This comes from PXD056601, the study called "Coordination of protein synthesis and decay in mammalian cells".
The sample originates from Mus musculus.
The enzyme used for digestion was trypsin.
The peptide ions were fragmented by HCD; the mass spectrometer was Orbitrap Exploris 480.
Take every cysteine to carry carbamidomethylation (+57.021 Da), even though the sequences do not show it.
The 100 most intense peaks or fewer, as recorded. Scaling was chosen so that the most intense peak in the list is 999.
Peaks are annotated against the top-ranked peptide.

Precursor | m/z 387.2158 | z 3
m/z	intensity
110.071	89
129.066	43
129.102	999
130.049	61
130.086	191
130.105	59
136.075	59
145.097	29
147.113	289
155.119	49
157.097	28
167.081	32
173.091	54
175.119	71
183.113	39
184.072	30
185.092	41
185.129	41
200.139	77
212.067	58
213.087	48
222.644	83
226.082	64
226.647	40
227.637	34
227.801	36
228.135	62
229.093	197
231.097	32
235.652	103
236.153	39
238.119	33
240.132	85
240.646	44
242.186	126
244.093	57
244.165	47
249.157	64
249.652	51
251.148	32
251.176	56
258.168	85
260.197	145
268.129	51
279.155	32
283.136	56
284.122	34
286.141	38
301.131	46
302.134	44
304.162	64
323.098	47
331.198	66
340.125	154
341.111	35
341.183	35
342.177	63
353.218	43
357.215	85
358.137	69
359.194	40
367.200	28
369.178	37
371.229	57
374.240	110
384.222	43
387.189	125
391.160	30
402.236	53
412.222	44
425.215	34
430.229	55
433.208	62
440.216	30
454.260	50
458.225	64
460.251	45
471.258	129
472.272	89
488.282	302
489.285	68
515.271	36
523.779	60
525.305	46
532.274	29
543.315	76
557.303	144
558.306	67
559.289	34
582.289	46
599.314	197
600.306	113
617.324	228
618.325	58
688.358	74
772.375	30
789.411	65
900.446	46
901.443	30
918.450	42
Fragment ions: 147.11 = y1 +K; 260.20 = y2 +L; 374.24 = y3 +N; 488.28 = y4 +N; 617.32 = y5 +E; 688.36 = y6 +A; 789.41 = y7 +T; 918.45 = y8 +E; 523.78 = y9++ +K; 242.19 = b2 +LK; 371.23 = b3 +E; 472.27 = b4 +T; 543.32 = b5 +A; 900.45 = b8 +ENN; 129.10 = y1-H2O; 130.09 = y1-NH3; 357.22 = y3-NH3; 471.26 = y4-NH3; 599.31 = y5-H2O; 353.22 = b3-H2O; 227.64 = b4-H2O++; 525.31 = b5-H2O; 284.12 = ETA-H2O internal; 302.13 = ETA internal; 340.13 = ENN-H2O internal; 341.18 = KET-H2O internal; 342.18 = NNL internal; 358.14 = ENN internal; 359.19 = KET internal; 430.23 = KETA internal; 130.11 = y1-H2O isotope; 489.29 = y4 isotope; 618.33 = y5 isotope; 901.44 = b8 isotope
Leading candidate: LKETAENNLK, probability 0.99
Formula: C49H86N14O18 | Precursor error: +1.0 ppm | Bond coverage: 9 of 9 | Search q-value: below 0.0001 | Source protein: Heat shock protein 105 kDa (Hsph1, Q61699) | Position in protein: 125-134 | Neutral mass: 1158.626 Da